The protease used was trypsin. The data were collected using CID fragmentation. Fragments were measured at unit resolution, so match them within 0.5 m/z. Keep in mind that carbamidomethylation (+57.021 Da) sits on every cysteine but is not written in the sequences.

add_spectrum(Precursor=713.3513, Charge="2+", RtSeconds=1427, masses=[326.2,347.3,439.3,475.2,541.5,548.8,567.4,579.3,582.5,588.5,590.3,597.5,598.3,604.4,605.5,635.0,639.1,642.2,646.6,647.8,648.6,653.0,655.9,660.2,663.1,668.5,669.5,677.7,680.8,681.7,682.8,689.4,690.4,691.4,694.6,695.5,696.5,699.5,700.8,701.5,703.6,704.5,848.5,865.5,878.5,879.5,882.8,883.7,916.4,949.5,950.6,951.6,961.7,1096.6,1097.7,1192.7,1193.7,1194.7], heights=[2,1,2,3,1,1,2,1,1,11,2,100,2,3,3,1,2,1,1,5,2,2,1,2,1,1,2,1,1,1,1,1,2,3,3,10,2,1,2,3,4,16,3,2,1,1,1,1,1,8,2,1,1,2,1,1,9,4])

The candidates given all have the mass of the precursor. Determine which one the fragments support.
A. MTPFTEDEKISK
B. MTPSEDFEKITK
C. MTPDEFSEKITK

Option A: MTPFTEDEKISK. Matched b and y ions by option: 12 for A, 5 for B and 5 for C.

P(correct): 99%
Peak annotations: 597.5 = y10^2, 704.5 = precursor-H2O^2, 588.5 = y10-H2O^2 or b10-NH3^2, 1193.7 = y10, 949.5 = y8, 647.8 = y11^2, 1194.7 = y10 M+1, 701.5 = y6-H2O, 604.4 = y5, 848.5 = y7, 1096.6 = y9, 950.6 = y8 M+1, 1097.7 = y9 M+1